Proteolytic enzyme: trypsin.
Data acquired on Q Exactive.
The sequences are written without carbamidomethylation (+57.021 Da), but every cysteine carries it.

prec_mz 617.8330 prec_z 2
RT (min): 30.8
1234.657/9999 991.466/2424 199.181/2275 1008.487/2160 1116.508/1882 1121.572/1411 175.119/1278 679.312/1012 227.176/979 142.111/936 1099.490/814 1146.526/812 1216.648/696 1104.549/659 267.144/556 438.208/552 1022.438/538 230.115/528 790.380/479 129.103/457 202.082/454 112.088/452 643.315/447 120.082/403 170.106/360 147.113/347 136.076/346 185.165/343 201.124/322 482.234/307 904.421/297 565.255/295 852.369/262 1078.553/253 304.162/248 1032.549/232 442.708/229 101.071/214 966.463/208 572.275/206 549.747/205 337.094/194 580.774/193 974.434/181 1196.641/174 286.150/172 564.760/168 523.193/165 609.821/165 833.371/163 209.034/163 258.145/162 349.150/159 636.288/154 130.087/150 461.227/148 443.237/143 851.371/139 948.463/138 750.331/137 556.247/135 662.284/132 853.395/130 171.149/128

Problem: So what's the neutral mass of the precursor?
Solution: 1233.651 Da, the result of (m/z minus 1.00728) times 2.

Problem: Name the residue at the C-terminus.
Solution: Arginine [R].

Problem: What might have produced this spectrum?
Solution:
#1 ILSNFAERER 99%

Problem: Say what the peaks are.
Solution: 1234.657 [prec+]; 991.466 [y8-NH3+]; 199.181 [a2+]; 1008.487 [y8+]; 1121.572 [y9+]; 175.119 [y1+]; 227.176 [b2+]; 1104.549 [y9-NH3+]; 790.380 [y6-NH3+]; 112.088 [imm. R-NH3]; 643.315 [y5-NH3+]; 120.082 [imm. F]; 904.421 [y7-NH3+]; 304.162 [y2+]; 572.275 [y4-NH3+]; 286.150 [y2-H2O+]; 349.150 [int SNF]; 461.227 [y7++]; 443.237 [y3-NH3+]

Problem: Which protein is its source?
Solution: Large ribosomal subunit protein uL4 (rplD, A0A0B7H216, Treponema phagedenis), residues 141 to 150.